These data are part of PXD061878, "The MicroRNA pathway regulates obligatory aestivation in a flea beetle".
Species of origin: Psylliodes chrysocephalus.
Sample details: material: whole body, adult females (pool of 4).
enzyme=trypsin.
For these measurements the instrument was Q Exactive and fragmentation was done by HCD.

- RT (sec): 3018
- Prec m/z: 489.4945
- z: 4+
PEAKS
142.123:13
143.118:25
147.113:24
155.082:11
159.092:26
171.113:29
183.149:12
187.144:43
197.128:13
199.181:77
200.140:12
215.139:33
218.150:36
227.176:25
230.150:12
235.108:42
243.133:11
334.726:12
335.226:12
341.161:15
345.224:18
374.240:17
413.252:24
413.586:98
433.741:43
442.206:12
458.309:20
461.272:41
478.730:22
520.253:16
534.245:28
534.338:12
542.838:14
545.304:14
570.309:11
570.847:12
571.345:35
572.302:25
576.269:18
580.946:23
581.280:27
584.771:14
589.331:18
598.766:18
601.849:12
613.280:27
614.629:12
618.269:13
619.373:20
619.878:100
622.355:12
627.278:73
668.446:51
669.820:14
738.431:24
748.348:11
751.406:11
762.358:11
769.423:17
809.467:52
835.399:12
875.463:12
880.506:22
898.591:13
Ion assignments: y1 147.113, y2 218.150, y4 374.240, y5 461.272, y6 589.331, y11^2+ 576.269, y16^2+ 835.399, b2 215.139, y2-18 200.140, y6-17 572.302, b2-18 197.128, a2 187.144
First choice: LTAGINFSPQEGLQSGVAK, carrying a calcium ion in place of two protons (+37.947 Da) at an undetermined site
ID confidence: 40%
Next best: something unlisted [60%]
Neutral mass: 1953.949 Da